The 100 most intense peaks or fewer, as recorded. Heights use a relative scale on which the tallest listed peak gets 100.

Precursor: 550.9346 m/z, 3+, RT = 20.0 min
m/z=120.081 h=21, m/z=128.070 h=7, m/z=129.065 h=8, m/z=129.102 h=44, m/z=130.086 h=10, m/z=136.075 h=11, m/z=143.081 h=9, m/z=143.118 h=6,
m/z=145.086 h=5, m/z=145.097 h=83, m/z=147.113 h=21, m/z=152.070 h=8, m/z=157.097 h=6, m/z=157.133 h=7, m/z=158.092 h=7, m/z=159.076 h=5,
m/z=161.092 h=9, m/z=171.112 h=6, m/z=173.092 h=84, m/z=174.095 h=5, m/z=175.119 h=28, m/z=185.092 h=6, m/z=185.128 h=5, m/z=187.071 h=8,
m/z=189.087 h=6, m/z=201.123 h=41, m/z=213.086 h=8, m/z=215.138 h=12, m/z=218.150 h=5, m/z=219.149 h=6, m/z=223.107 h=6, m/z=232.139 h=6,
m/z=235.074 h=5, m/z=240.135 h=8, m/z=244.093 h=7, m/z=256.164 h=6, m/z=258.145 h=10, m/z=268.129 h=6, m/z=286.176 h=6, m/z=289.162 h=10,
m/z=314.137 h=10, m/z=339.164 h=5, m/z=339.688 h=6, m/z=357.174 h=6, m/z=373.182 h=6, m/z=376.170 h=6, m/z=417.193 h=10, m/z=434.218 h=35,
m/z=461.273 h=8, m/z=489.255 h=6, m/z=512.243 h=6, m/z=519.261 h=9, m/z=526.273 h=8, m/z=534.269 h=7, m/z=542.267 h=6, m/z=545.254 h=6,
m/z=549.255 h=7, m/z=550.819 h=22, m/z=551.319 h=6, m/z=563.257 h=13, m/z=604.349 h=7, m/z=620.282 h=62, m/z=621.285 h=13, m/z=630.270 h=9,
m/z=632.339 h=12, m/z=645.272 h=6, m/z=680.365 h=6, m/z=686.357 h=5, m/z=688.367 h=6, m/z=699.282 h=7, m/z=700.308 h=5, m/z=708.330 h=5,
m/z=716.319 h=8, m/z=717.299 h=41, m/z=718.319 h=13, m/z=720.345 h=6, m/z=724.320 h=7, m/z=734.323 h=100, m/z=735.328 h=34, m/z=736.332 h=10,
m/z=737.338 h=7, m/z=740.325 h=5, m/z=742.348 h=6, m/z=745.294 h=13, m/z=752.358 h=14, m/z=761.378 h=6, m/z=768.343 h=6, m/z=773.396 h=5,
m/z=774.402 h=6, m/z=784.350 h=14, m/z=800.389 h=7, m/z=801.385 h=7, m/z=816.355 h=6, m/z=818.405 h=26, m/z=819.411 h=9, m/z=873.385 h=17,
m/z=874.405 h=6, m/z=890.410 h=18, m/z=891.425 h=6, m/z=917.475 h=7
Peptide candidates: {"FKENLEGVNGEC[Carbamidomethyl]VR": 0.99}
Molecular formula: C69H111N21O24S
Cleavages seen: 10 of 13
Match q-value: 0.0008
Species: Pseudoramibacter alactolyticus
Order not shown by the fragments: K2-N4, C12-V13
Identified fragments: 120.081 -> Imm-F, 158.092 -> y1-NH3, 175.119 -> y1, 339.164 -> ENL-H2O internal, 357.174 -> ENL internal, 417.193 -> y7++, 434.218 -> y3, 519.261 -> b4, 545.254 -> parent-NH3+++, 563.257 -> y4, 604.349 -> a5, 620.282 -> y5, 621.285 -> y5 isotope, 632.339 -> b5, 716.319 -> y6-H2O, 717.299 -> y6-NH3, 734.323 -> y6, 735.328 -> y6 isotope, 736.332 -> y6 2nd isotope, 737.338 -> y6 3rd isotope, 752.358 -> y13++, 761.378 -> b6, 800.389 -> b7-H2O, 801.385 -> b7-NH3, 816.355 -> y7-NH3, 818.405 -> b7, 819.411 -> b7 isotope, 873.385 -> y8-NH3, 890.410 -> y8, 917.475 -> b8

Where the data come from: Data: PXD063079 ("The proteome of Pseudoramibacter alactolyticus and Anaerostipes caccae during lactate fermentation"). Species in the dataset: Anaerostipes caccae and Pseudoramibacter alactolyticus. Experimental condition: material: cells; time: mid-exponential phase. The proteins were cleaved with trypsin. Data were collected with HCD fragmentation on Q Exactive.